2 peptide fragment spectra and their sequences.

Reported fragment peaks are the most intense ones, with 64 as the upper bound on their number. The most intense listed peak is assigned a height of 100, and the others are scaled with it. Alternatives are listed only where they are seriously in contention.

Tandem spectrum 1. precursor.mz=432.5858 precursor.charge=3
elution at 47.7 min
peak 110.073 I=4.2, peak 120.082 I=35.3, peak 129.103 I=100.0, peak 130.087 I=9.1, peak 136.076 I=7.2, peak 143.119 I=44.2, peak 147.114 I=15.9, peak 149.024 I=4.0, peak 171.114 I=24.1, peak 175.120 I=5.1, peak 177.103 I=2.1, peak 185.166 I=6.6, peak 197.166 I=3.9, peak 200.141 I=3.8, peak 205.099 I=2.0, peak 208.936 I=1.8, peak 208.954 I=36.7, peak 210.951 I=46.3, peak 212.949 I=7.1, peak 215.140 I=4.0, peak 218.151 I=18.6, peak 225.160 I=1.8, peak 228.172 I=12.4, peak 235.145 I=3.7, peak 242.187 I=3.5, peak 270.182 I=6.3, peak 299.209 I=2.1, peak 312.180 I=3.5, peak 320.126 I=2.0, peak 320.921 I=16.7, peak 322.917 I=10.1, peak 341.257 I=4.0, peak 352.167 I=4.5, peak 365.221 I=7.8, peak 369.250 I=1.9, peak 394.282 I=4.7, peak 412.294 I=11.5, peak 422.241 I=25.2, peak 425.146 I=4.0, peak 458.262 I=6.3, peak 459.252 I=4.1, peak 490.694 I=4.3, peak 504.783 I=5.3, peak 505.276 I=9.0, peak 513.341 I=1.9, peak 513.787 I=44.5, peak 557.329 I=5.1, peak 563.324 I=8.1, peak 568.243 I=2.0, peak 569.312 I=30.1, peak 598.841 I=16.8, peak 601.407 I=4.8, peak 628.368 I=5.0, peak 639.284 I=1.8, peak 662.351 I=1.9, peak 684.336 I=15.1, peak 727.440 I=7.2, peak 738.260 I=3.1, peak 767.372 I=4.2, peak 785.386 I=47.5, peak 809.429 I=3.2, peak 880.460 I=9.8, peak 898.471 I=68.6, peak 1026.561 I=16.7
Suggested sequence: [+43.0058]-ILKLTDFGFAK
Confidence in the match: 0.99
Matched peaks: 129.10 (a(1)), 898.47 (y(8)), 785.39 (y(7)), 513.79 (y(9)^2+), 120.08 (Imm-F), 569.31 (y(5)), 422.24 (y(4)), 218.15 (y(2)), 1026.56 (y(9)), 147.11 (y(1)), 684.34 (y(6)), 880.46 (y(8)-18), 130.09 (y(1)-17), 505.28 (y(9)-17^2+), 365.22 (y(3)), 727.44 (b(6)), 458.26 (int. KLTD), 270.18 (b(2)), 504.78 (y(9)-18^2+), 352.17 (int. FGF), 767.37 (y(7)-18), 215.14 (int. LT), 200.14 (y(2)-18), 242.19 (a(2)), 177.10 (int. FG-28), 205.10 (int. FG), 320.13 (int. DFG)

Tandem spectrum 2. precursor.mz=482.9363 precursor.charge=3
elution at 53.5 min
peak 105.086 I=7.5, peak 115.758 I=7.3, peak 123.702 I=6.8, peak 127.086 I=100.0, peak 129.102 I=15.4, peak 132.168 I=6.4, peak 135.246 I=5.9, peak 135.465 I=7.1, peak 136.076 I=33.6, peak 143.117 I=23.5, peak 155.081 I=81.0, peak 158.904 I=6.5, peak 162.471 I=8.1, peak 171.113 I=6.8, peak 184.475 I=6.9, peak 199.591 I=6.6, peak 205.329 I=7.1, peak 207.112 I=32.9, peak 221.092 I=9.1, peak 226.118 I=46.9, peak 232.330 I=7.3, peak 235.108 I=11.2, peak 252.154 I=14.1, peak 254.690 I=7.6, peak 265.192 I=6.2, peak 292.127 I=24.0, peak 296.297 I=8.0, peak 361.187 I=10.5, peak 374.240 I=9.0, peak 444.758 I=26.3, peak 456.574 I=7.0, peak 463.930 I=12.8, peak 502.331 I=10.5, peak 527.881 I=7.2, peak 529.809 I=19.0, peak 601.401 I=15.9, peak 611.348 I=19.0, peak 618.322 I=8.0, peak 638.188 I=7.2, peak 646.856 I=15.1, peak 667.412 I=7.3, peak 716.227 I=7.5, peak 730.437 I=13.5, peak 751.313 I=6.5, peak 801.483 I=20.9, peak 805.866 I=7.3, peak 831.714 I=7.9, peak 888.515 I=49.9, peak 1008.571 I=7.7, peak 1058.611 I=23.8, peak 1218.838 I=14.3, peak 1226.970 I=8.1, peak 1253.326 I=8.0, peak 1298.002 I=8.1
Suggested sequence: GPAYGLSAEVKNKL
Confidence in the match: 0.99
Matched peaks: 127.09 (a(2)), 155.08 (b(2)), 888.52 (y(8)), 226.12 (b(3)), 136.08 (Imm-Y), 207.11 (int. AY-28), 444.76 (y(8)^2+), 292.13 (int. AYG), 1058.61 (y(10)), 143.12 (int. GL-28), 801.48 (y(7)), 529.81 (y(10)^2+), 611.35 (y(11)^2+), 601.40 (y(5)), 646.86 (y(12)^2+), 730.44 (y(6)), 463.93 (y(13)^3+), 235.11 (int. AY), 502.33 (y(4)), 221.09 (int. YG), 374.24 (y(3)), 171.11 (int. GL)

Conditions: Species sampled: Homo sapiens. Fragmentation was carried out by HCD.